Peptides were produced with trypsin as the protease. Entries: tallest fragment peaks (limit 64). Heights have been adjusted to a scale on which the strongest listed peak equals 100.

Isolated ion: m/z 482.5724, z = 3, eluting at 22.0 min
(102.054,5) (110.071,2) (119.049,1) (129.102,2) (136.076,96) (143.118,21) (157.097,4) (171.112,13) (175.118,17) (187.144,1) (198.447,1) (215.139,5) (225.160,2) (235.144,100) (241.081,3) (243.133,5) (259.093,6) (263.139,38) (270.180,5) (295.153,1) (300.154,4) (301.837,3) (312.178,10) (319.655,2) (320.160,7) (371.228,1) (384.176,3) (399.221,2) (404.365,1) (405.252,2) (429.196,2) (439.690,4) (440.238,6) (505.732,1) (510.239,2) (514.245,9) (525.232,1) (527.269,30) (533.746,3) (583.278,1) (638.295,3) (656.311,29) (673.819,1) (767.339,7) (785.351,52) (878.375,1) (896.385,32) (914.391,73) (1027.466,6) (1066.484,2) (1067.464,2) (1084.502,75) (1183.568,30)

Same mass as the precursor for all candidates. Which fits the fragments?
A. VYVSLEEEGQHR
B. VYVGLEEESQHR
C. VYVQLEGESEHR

(B)

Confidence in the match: 0.99
Peak identities:
a2+	235.14
imm Y	136.08
y9+	1084.50
y7+	914.39
y6+	785.35
b2+	263.14
y7-H2O+	896.39
y4+	527.27
y10+	1183.57
y5+	656.31
internal GL-CO	143.12
y1+	175.12
internal GL	171.11
y2+	312.18
y8++	514.25
y6-H2O+	767.34
internal YVG	320.16
y3+	440.24
internal EE	259.09
internal VGL	270.18
internal LE-CO	215.14
imm E	102.05
internal LE	243.13
internal GLE	300.15
internal VG	157.10
internal EE-H2O	241.08
y5-H2O+	638.30
y9-H2O++	533.75
y6-H2O++	384.18
internal VG-CO	129.10
internal GLEE	429.20
y9-H2O+	1066.48
internal VGLE	399.22
imm H	110.07
y5-H2O++	319.66
y4-NH3+	510.24
y9-NH3+	1067.46
y2-NH3+	295.15
y10-H2O++	583.28
y11++	673.82
y8-NH3++	505.73